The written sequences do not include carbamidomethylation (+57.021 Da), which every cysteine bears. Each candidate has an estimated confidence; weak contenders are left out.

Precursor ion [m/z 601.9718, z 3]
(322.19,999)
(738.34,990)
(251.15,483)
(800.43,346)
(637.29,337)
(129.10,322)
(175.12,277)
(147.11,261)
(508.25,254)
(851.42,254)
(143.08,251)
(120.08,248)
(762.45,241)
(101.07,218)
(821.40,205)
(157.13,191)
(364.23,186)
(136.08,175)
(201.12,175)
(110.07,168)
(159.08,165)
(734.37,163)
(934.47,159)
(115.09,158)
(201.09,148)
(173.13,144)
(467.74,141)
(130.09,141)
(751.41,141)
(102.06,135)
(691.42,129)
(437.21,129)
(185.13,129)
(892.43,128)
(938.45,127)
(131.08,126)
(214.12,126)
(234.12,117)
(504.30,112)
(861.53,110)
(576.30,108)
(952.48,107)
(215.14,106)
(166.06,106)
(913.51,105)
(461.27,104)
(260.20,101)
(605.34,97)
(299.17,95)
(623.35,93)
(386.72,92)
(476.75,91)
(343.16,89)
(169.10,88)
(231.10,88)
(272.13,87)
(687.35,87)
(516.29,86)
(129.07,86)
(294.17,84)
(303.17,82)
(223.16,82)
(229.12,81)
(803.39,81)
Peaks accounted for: 175.12 is y1 | 322.19 is y2 | 437.21 is y3 | 508.25 is y4 | 637.29 is y5 | 738.34 is y6 | 851.42 is y7 | 938.45 is y8 | 251.15 is b2 | 364.23 is b3 | 623.35 is b6 | 751.41 is b7 | 952.48 is b9 | 476.75 is b9++ | 605.34 is b6-H2O | 303.17 is b6-H2O++ | 934.47 is b9-H2O | 467.74 is b9-H2O++ | 223.16 is a2 | 131.08 is int GT-CO | 159.08 is int GT | 173.13 is int SL-CO | 201.09 is int EA | 201.12 is int SL | 215.14 is int LT | 231.10 is int TE | 101.07 is immonium Q | 102.06 is immonium E | 110.07 is immonium H | 120.08 is immonium F
Likeliest peptide: LHLGTTQNSLTEADFR selected as M+1 [probable]
Matched intensity: 59%; Taxon: Homo sapiens

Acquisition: The sample under study is from Homo sapiens. The sample: material: cell line; strain: TYKNUCP. enzyme=trypsin. Fragmentation method: HCD.